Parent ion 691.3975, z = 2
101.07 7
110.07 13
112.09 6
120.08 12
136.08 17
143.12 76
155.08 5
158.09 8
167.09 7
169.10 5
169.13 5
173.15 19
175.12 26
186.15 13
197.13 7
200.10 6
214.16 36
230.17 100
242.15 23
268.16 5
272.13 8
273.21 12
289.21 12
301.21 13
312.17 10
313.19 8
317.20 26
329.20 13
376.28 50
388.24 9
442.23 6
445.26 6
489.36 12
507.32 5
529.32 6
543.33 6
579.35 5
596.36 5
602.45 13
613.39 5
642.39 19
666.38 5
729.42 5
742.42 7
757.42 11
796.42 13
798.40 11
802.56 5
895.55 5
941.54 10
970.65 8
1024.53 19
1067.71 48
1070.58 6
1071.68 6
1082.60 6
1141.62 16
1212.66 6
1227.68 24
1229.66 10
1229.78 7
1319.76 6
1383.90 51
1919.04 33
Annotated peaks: y1 = 376.28 | y2 = 507.32 | b1 = 301.21 | b2 = 388.24 | b3 = 445.26 | a1 = 273.21 | immonium F = 120.08 | tag ion = 230.17
Match: (tmt)-ASGPVSFMK(tmt)
Assignment confidence: 90%
Other contenders: none
Chemical formula: C57[13C]8H106N12[15N]2O16S; Monoisotopic mass: 1380.7841 Da; Mass error: -2.6 ppm; Intensity explained: 21%; Observed mass: 1380.780 Da

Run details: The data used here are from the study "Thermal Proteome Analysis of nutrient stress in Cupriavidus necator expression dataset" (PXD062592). Origin (species): Cupriavidus necator H16. Sample details: strain: H16; material: cells. Proteolytic enzyme: trypsin. The instrument in this experiment was Q Exactive. Where isotope peaks gave a fragment's charge, it was converted to its singly charged m/z.